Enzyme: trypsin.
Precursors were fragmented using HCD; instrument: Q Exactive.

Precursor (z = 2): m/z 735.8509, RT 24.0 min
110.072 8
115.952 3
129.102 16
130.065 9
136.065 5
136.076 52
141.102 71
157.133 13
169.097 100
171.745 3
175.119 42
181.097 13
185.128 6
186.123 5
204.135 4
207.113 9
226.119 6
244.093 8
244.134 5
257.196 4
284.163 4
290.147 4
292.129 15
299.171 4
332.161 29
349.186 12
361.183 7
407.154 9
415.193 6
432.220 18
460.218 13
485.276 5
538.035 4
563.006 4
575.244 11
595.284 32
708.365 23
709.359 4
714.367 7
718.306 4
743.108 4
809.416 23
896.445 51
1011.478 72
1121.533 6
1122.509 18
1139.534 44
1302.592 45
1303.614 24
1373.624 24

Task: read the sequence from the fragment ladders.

The precursor at m/z 735.8509 with charge 2+ has a neutral mass of 1469.687 Da.

From a start of water plus a proton (19.018), the y ions read from the C-terminal end:
y1 175.119: +156.101 = R
y2 290.147: +115.028 = D
y3 361.183: +71.036 = A
y4 432.220: +71.037 = A
y5 595.284: +163.064 = Y
y6 708.365: +113.081 = L/I
y7 809.416: +101.051 = T
y8 896.445: +87.029 = S
y9 1011.478: +115.033 = D
y10 1139.534: +128.056 = Q
y11 1302.592: +163.058 = Y
y12 1373.624: +71.032 = A
The last y ion falls 97.07 short of MH+, which corresponds to P

With a proton (1.007) as the starting point, the b ladder from the N-terminus reads:
b2 169.097: +168.090 = a gap that fits A + P (order open)
b3 332.161: +163.064 = Y
b4 460.218: +128.057 = Q
b5 575.244: +115.026 = D

Assigned peptide PAYQDSTIYAADR, theoretical mass 1469.679 Da. Telling L from I takes more than these masses.

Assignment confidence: high
Assigned peaks: y1+ +R 175.119, y2+ +D 290.147, y3+ +A 361.183, y4+ +A 432.220, y5+ +Y 595.284, y6+ +I 708.365, y7+ +T 809.416, y8+ +S 896.445, y9+ +D 1011.478, y10+ +Q 1139.534, y11+ +Y 1302.592, y12+ +A 1373.624, b2+ +PA 169.097, b3+ +Y 332.161, b4+ +Q 460.218, b5+ +D 575.244, y4-NH3+ 415.193, y10-H2O+ 1121.533, y10-NH3+ 1122.509, a2+ 141.102, int QD 244.093, int YQ 292.129, int YQD 407.154, Imm-Y 136.076